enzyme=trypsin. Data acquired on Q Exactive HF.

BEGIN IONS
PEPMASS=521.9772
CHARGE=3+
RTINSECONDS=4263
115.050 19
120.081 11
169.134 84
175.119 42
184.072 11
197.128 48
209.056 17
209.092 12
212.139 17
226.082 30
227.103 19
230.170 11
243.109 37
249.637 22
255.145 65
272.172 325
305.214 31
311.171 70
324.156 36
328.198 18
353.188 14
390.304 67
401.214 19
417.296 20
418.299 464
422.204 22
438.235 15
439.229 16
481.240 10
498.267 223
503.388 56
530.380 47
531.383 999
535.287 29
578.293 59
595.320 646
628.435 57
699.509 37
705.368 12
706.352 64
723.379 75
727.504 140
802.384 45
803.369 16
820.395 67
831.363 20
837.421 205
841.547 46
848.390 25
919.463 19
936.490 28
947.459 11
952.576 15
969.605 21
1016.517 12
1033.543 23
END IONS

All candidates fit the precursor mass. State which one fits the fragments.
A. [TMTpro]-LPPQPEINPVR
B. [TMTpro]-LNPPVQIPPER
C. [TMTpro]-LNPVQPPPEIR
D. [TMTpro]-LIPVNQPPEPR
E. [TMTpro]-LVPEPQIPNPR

D ([TMTpro]-LIPVNQPPEPR). The counts of b and y ions that match are 2 for A, 5 for B, 2 for C, 16 for D and 3 for E.

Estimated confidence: very high
Ions assigned: 169.134: internal PV-CO, 175.119: y1, 197.128: internal PV, 209.092: internal PE-H2O, 227.103: internal PE, 243.109: internal NQ, 249.637: y4²⁺, 255.145: y2-NH3, 272.172: y2, 305.214: cleaved tag, 311.171: internal PVN, 324.156: internal PPE, 353.188: y6-H2O²⁺, 390.304: a1, 401.214: y3, 418.299: b1, 439.229: internal PVNQ, 481.240: y4-NH3, 498.267: y4, 503.388: a2, 531.383: b2, 578.293: y5-NH3, 595.320: y5, 628.435: b3, 699.509: a4, 705.368: y6-H2O, 706.352: y6-NH3, 723.379: y6, 727.504: b4, 820.395: y7-NH3, 837.421: y7, 841.547: b5, 919.463: y8-NH3, 936.490: y8, 952.576: b6-NH3, 969.605: b6, 1016.517: y9-NH3, 1033.543: y9